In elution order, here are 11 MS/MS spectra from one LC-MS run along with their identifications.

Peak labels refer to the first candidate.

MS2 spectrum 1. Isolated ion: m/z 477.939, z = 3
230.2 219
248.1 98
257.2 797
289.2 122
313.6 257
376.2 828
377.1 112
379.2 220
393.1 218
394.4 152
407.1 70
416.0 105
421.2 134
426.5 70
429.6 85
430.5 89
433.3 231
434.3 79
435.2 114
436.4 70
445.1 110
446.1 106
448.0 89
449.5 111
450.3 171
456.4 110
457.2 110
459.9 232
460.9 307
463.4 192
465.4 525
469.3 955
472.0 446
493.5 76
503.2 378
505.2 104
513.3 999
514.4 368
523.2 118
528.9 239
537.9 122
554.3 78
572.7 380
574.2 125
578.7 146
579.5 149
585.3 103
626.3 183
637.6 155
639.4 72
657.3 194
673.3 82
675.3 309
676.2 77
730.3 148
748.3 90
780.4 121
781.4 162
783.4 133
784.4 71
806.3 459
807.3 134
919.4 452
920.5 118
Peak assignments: 376.2 y1, 513.3 y2, 257.2 y2++, 626.3 y3, 379.2 y4++, 465.4 y6++, 523.2 y7++, 503.2 b3, 574.2 b4, 675.3 b5, 806.3 b6, 919.4 b7, 528.9 b8++, 657.3 b5-H2O, 472.0 p-H2O+++, 377.1 y1 isotope, 514.4 y2 isotope, 676.2 b5 isotope, 807.3 b6 isotope, 920.5 b7 isotope
Best match: (+229.16)-GTDATMLHK(+229.16) 0.99
Modifications: a TMT 6/10/11-plex tag on the N-terminus and a TMT 6/10/11-plex tag on K9 | Calculated mass: 1430.7957 Da | Species: Mus musculus

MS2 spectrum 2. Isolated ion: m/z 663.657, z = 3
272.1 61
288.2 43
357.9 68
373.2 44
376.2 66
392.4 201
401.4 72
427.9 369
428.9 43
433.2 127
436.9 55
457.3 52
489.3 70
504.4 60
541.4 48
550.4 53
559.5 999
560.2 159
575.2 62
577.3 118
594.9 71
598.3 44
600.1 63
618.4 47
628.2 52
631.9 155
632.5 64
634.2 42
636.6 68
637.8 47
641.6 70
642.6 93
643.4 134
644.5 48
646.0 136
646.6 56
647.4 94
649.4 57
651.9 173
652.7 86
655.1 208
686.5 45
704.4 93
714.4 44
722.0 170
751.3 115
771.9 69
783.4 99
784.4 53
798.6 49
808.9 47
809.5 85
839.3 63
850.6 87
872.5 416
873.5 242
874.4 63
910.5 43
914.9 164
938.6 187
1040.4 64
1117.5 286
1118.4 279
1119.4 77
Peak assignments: 272.1 y2, 373.2 y3, 575.2 y5, 1117.5 y10, 559.5 y10++, 594.9 y11++, 457.3 b2, 643.4 b4, 714.4 b5, 872.5 b7, 808.9 b14++, 783.4 b6-H2O, 642.6 b11-H2O++, 850.6 b15-H2O++, 644.5 b4 isotope, 873.5 b7 isotope
Best match: (+229.16)-QVGEASAPGDC(+57.02)LDSTPR 0.99
Modifications: a TMT 6/10/11-plex tag on the N-terminus and carbamidomethylation on C11 | Calculated mass: 1987.9472 Da | Species: Mus musculus

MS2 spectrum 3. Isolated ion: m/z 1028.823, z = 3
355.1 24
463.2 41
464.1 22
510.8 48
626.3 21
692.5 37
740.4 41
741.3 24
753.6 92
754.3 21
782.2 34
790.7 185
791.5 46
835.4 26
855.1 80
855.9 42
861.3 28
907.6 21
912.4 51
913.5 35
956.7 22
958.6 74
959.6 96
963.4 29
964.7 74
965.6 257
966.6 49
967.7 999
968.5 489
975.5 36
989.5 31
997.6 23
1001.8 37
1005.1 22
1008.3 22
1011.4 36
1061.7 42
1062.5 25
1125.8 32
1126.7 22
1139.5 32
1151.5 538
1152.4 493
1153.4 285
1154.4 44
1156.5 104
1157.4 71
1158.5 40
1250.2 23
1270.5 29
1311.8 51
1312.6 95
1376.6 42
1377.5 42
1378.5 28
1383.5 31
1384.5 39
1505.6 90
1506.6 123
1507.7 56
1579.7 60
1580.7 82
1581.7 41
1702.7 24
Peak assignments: 463.2 y2, 626.3 y3, 740.4 y4, 912.4 y6, 1156.5 y8, 1383.5 y10, 1579.7 y12, 790.7 y12++, 855.1 y13++, 967.7 y15++, 1061.7 y17++, 835.4 b5, 963.4 b6, 1151.5 b8, 1376.6 b10, 1505.6 b11, 753.6 b11++, 1139.5 y8-NH3, 741.3 y4 isotope, 913.5 y6 isotope, 1152.4 b8 isotope, 1157.4 y8 isotope, 1377.5 b10 isotope
Best match: (+229.16)-EEVTM(+15.99)QGMPQEPVNIEDGDNYSK(+229.16) 0.98
Modifications: a TMT 6/10/11-plex tag on the N-terminus, oxidation on M5 and a TMT 6/10/11-plex tag on K23 | Calculated mass: 3083.4469 Da | Species: Mus musculus

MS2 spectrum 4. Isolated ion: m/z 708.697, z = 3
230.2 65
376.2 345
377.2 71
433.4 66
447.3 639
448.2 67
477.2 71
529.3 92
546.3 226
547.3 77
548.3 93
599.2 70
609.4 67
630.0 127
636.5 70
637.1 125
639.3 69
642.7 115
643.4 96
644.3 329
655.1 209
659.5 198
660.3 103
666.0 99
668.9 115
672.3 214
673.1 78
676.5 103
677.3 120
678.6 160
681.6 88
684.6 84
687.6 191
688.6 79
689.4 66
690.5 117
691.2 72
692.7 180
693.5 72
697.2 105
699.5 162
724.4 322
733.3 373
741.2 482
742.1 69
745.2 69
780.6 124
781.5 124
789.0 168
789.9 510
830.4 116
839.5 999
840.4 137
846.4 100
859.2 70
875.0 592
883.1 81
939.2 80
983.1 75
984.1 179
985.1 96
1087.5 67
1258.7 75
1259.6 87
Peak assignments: 376.2 y1, 447.3 y2, 546.3 y3, 659.5 y4, 668.9 b9++, 733.3 b10++, 789.9 b11++, 839.5 b12++, 875.0 b13++, 529.3 y3-NH3, 724.4 b10-H2O++, 830.4 b12-H2O++, 377.2 y1 isotope, 448.2 y2 isotope, 547.3 y3 isotope, 660.3 y4 isotope
Best match: (+229.16)-LEEEEEM(+15.99)NSELVAK(+229.16) 0.90
Modifications: a TMT 6/10/11-plex tag on the N-terminus, oxidation on M7 and a TMT 6/10/11-plex tag on K14 | Calculated mass: 2123.0710 Da | Species: Mus musculus

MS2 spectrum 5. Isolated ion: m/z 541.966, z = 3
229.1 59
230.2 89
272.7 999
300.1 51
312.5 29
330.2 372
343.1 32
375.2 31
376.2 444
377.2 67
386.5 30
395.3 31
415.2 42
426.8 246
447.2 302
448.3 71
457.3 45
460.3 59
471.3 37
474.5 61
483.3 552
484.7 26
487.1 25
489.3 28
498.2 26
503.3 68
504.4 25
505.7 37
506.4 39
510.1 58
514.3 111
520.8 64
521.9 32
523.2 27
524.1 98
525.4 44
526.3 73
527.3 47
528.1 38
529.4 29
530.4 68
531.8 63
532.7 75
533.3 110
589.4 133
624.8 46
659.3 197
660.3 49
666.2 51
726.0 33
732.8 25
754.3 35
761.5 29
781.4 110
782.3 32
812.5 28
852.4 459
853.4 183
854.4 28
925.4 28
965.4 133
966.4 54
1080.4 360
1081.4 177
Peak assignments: 376.2 y1, 447.2 y2, 272.7 y3++, 659.3 y4, 330.2 y4++, 343.1 b1, 503.3 b2, 666.2 b3, 781.4 b4, 852.4 b5, 426.8 b5++, 965.4 b6, 483.3 b6++, 1080.4 b7, 589.4 b8++, 624.8 b9++, 526.3 y3-H2O, 377.2 y1 isotope, 448.3 y2 isotope, 504.4 b2 isotope, 660.3 y4 isotope, 782.3 b4 isotope, 853.4 b5 isotope, 966.4 b6 isotope, 1081.4 b7 isotope
Best match: (+229.16)-IC(+57.02)YDALDPAK(+229.16) 0.99
Modifications: a TMT 6/10/11-plex tag on the N-terminus, carbamidomethylation on C2 and a TMT 6/10/11-plex tag on K10 | Calculated mass: 1622.8744 Da | Species: Mus musculus

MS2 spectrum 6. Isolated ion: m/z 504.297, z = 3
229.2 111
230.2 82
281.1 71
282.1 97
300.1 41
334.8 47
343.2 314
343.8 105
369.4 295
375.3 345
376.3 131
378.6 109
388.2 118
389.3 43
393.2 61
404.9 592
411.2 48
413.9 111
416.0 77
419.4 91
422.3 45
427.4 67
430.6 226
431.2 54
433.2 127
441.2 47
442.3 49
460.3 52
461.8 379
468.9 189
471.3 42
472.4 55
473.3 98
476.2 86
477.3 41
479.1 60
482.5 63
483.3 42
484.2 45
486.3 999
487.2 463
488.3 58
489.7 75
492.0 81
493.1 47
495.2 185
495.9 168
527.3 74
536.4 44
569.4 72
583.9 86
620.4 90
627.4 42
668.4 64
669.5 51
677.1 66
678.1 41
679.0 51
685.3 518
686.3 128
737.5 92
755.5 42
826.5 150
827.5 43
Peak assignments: 473.3 y4, 685.3 y6, 422.3 y8++, 569.4 b3, 668.4 b4, 755.5 b5, 826.5 b6, 737.5 b5-H2O, 404.9 b6-H2O++, 343.2 b1 or y6++, 378.6 y7++ or b5++, 686.3 y6 isotope, 827.5 b6 isotope
Best match: (+229.16)-LLIVSAPDPSNR 0.99
Modifications: a TMT 6/10/11-plex tag on the N-terminus | Calculated mass: 1509.8718 Da | Species: Mus musculus

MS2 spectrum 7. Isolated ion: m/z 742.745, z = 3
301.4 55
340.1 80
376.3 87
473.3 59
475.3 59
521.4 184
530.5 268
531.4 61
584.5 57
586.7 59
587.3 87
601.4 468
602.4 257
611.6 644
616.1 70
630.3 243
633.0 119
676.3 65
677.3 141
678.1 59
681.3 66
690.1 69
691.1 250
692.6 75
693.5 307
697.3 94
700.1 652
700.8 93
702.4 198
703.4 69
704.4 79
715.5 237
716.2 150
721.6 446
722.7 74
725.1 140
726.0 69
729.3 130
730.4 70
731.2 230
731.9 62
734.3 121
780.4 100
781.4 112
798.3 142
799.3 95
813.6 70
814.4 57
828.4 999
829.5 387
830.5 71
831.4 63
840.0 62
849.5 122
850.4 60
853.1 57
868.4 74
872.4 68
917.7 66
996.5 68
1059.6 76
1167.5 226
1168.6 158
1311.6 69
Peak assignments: 376.3 y1, 601.4 y3, 702.4 y4, 849.5 y5, 1059.6 y7, 530.5 y7++, 587.3 y8++, 616.1 y9++, 700.1 y11++, 729.3 b5, 828.4 b6, 996.5 b8, 1167.5 b10, 633.0 b11++, 813.6 b14++, 853.1 b15-H2O++, 630.3 a4, 703.4 y4 isotope, 730.4 b5 isotope, 829.5 b6 isotope, 850.4 y5 isotope, 1168.6 b10 isotope
Best match: (+229.16)-DEALAVPAGNPLM(+15.99)TPQK(+229.16) 0.99
Modifications: a TMT 6/10/11-plex tag on the N-terminus, oxidation on M13 and a TMT 6/10/11-plex tag on K17 | Calculated mass: 2225.2131 Da | Species: Mus musculus

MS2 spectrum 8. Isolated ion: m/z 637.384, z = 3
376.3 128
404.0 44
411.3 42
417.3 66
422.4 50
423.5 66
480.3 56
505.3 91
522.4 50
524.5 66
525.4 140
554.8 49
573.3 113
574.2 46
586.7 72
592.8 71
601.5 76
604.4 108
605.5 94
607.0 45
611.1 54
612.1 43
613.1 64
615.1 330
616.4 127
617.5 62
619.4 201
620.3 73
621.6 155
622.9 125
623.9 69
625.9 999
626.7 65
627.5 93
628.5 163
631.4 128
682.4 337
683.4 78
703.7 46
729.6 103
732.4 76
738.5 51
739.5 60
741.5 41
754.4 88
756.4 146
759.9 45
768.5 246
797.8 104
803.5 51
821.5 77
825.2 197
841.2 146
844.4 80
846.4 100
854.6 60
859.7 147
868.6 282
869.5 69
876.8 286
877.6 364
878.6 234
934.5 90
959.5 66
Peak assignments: 682.4 y6, 754.4 y13++, 797.8 y14++, 505.3 b3, 604.4 b4, 732.4 b5, 846.4 b6, 959.5 b7, 615.1 b9++, 768.5 b12++, 825.2 b13++, 868.6 b14++, 859.7 b14-H2O++, 376.3 a2, 631.4 p-H2O+++, 683.4 y6 isotope
Best match: (+229.16)-SSTVQNLLRPPIISR 0.99
Modifications: a TMT 6/10/11-plex tag on the N-terminus | Calculated mass: 1909.1312 Da | Species: Mus musculus

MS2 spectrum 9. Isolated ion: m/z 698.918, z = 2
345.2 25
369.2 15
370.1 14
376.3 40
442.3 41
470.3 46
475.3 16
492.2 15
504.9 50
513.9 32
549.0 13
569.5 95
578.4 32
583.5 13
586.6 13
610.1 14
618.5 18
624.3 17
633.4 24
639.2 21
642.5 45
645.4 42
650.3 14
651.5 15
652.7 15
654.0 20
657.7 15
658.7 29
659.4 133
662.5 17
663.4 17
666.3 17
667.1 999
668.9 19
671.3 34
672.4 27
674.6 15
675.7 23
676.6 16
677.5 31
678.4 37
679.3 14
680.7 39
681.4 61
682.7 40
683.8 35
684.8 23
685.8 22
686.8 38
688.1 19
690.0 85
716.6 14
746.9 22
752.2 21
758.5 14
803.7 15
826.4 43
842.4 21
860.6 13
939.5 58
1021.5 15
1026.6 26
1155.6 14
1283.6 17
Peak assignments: 376.3 y1, 645.4 y4, 345.2 b1, 639.2 b3, 752.2 b4, 690.0 p-H2O++
Best match: (+229.16)-DFM(+15.99)IGLVK(+229.16) 0.90
Modifications: a TMT 6/10/11-plex tag on the N-terminus, oxidation on M3 and a TMT 6/10/11-plex tag on K8 | Calculated mass: 1395.8202 Da | Species: Mus musculus

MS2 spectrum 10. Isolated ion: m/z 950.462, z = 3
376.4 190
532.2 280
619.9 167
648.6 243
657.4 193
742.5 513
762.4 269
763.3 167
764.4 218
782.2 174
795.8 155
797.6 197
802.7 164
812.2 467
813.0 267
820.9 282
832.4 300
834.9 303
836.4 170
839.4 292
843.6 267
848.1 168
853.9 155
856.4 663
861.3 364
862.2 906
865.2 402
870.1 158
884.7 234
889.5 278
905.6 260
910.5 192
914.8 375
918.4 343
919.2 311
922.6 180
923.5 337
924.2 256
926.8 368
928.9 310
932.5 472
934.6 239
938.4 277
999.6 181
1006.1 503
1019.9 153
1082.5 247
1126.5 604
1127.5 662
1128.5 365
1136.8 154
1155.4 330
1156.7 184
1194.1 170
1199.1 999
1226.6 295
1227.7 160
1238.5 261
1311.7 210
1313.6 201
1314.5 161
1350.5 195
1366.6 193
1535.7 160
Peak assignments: 376.4 y1, 782.2 y5, 839.4 y6, 1082.5 y8, 619.9 y10++, 1366.6 y11, 848.1 y14++, 1155.4 b7, 742.5 b10++, 834.9 b12++, 884.7 b13++, 1006.1 b15++, 1194.1 b19++, 764.4 y5-H2O, 932.5 b14-H2O++, 797.6 y13++ or b11-H2O++, 1238.5 y10 or b8-H2O
Best match: (+229.16)-M(+15.99)TC(+57.02)QEFITNLQGVNEGGDFSK(+229.16) 0.90
Modifications: a TMT 6/10/11-plex tag on the N-terminus, oxidation on M1, carbamidomethylation on C3 and a TMT 6/10/11-plex tag on K21 | Calculated mass: 2848.3777 Da | Species: Mus musculus

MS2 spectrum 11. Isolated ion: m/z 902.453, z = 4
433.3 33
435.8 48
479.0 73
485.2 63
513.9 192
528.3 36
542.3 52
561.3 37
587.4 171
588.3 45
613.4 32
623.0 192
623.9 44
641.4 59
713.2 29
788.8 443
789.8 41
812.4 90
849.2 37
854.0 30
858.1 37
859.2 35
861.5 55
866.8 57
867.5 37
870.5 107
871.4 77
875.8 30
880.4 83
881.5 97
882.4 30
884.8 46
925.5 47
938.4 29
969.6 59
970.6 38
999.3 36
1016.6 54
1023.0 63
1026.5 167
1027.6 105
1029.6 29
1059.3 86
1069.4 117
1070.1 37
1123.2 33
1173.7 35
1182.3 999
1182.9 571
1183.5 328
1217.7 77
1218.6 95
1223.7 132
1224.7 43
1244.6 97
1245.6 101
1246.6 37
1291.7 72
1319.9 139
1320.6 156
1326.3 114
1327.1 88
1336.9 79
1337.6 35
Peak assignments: 542.3 y5, 1182.3 y23++, 788.8 y23+++, 1217.7 y24++, 812.4 y24+++, 1319.9 y26++, 880.4 y26+++, 528.3 b3, 641.4 b4, 870.5 b6, 1026.5 b8, 513.9 b8++, 587.4 b9++, 1244.6 b10, 623.0 b10++, 1326.3 b24++, 938.4 y9-H2O, 1069.4 y10 or y21++, 871.4 b6 isotope, 1027.6 b8 isotope
Best match: (+229.16)-VQALNDVGFAPEPAAVM(+15.99)GHSGEDLPM(+15.99)VAPGNVR 0.90
Modifications: a TMT 6/10/11-plex tag on the N-terminus, oxidation on M17 and oxidation on M26 | Calculated mass: 3605.7809 Da | Species: Mus musculus

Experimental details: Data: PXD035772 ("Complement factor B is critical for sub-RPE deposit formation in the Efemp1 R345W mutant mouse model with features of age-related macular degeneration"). Source organism: Mus musculus. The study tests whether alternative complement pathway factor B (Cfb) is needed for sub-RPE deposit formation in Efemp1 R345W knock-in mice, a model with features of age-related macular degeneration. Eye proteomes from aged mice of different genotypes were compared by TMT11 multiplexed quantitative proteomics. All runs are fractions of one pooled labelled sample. The peptides come from proteins digested with trypsin. Data were collected with CID fragmentation on Orbitrap Fusion Lumos. Low-resolution MS/MS; allow 0.5 m/z on fragment masses.